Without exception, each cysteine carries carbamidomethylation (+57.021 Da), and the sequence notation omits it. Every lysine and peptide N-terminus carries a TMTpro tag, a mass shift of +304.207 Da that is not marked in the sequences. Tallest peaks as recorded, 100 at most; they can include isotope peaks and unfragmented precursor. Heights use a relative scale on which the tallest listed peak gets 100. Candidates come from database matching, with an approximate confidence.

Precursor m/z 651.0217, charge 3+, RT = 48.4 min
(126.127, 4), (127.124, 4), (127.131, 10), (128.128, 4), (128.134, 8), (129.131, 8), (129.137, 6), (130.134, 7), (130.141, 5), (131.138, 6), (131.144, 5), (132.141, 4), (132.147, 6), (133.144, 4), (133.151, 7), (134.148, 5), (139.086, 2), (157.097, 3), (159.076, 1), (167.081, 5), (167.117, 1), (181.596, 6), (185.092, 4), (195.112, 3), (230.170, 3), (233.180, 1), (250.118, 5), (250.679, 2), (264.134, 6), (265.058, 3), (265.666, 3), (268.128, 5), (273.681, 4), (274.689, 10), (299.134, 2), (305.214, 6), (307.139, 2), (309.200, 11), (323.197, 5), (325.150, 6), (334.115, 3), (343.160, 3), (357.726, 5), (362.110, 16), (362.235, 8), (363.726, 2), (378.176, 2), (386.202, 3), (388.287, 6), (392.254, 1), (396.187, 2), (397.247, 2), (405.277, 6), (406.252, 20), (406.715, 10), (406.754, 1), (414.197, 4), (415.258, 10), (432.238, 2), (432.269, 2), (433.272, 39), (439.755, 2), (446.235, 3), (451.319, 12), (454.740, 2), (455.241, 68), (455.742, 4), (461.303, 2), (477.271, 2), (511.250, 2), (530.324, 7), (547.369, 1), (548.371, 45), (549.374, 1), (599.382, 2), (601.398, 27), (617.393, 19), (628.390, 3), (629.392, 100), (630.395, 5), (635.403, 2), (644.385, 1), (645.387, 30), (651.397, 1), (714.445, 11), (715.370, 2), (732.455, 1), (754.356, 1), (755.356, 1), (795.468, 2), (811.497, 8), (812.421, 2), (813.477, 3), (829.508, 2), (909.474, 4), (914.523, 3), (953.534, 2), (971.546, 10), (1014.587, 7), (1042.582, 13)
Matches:
#1 GAPVPSTGAPPS(ph)PK, probability 99%
Modifications: phosphorylation on S12
Formula: C72[13C]14H142N17[15N]4O27P
Theoretical neutral mass: 1950.0473 Da
Matched intensity: 82%
Protein: Nascent polypeptide-associated complex subunit alpha, muscle-specific form (Naca, P70670)
Organism: Mus musculus
Residues the ladder does not order: P5-S6
Peak labels: 629.392 (b4), 455.241 (y5²⁺), 548.371 (y2), 433.272 (b2), 601.398 (a4), 406.252 (y5-H3PO4²⁺), 617.393 (y3-H3PO4), 362.110 (int(PPS(ph))), 1042.582 (b9), 451.319 (y1), 309.200 (y3-H3PO4²⁺), 714.445 (y4-H3PO4), 415.258 (b2-H2O), 127.131 (tag reporter), 274.689 (y2²⁺), 406.715 (y4²⁺), 971.546 (b8), 811.497 (y5-H3PO4), 129.131 (tag reporter), 362.235 (b1), 128.134 (tag reporter), 1014.587 (a9), 530.324 (b3), 130.134 (tag reporter), 133.151 (tag reporter), 132.147 (tag reporter), 405.277 (a2), 129.137 (tag reporter), 131.138 (tag reporter), 305.214 (intact tag), 167.081 (int(PS-H2O)), 131.144 (tag reporter), 357.726 (y4-H3PO4²⁺), 130.141 (tag reporter), 630.395 (b4 13C), 134.148 (tag reporter), 455.742 (y5²⁺ 13C), 126.127 (tag reporter), 185.092 (int(PS)), 909.474 (y5), 128.128 (tag reporter), 127.124 (tag reporter), 414.197 (int(PSTGA)), 133.144 (tag reporter), 132.141 (tag reporter), 265.058 (int(PS(ph))), 813.477 (b6), 446.235 (y5-H2O²⁺), 157.097 (int(PS-CO)), 195.112 (int(PP)), 343.160 (int(PSTG)), 914.523 (b7), 715.370 (y3), 953.534 (b8-H2O), 812.421 (y4), 511.250 (int(PSTGAP)), 795.468 (b6-H2O), 549.374 (y2 13C), 159.076 (int(TG)), 406.754 (y5-H3PO4²⁺ 13C), 167.117 (int(PP-CO))

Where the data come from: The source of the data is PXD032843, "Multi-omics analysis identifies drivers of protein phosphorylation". The sample originates from Mus musculus. Experimental condition: strain: Collaborative Cross strains (mixed in multiplex); material: heart; treatment: fasted 6 hours; extract: Fe-NTA phosphopeptide enrichment; multiplexed samples: male and female mice of 58 Collaborative Cross strains plus pooled reference. Enzyme: trypsin. Fragment ions were generated by HCD.